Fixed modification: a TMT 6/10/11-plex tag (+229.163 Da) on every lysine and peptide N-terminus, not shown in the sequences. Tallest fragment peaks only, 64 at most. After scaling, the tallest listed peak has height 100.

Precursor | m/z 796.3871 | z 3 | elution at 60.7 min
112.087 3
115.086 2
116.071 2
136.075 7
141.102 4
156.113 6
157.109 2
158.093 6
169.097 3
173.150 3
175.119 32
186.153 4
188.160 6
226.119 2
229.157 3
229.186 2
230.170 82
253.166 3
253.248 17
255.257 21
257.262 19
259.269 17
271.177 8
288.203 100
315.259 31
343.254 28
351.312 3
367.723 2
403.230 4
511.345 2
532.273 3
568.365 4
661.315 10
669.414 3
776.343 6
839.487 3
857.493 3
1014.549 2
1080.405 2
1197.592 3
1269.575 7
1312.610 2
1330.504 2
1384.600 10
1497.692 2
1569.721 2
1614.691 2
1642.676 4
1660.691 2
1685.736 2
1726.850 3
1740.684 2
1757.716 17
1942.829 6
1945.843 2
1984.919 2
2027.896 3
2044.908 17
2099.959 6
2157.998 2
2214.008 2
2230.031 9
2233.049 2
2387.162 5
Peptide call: IPAGTTSYLVNQDDEEDLR and a sodium ion in place of a proton (+21.982 Da), position not fixed by the fragments [low] / LPAGTTSYLVNQDDEEDLR, carrying a sodium ion in place of a proton (+21.982 Da) at an undetermined site [low]
The I/L forms fit the peaks equally well.
Observed mass: 2386.139 Da
Fragment annotation for the leading candidate:
- 112.087: imm R-NH3
- 136.075: imm Y
- 141.102: int PA-CO
- 157.109: y1-H2O
- 158.093: y1-NH3
- 169.097: int PA
- 175.119: y1
- 226.119: int PAG
- 230.170: cleaved tag
- 271.177: y2-NH3
- 288.203: y2
- 315.259: a1
- 343.254: b1
- 403.230: y3
- 511.345: b3
- 532.273: y4
- 568.365: b4
- 661.315: y5
- 669.414: b5
- 776.343: y6
- 839.487: b7-H2O
- 857.493: b7
- 1726.850: b14
- 1984.919: b16
- 2027.896: y18-NH3
- 2044.908: y18
- 2099.959: b17
- 2387.162: precursor

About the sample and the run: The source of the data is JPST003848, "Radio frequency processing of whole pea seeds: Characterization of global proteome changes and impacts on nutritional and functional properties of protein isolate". Species: Lathyrus oleraceus subsp. oleraceus. Yellow pea seeds were treated with radio frequency processing and the protein isolate was analysed by TMT-labelled global proteomics. Runs are fractions of two TMT plexes; the mixed conditions are labelled within each run. Experimental condition: material: seed protein isolate. Digested with trypsin. Mass spectrometer used: Q Exactive.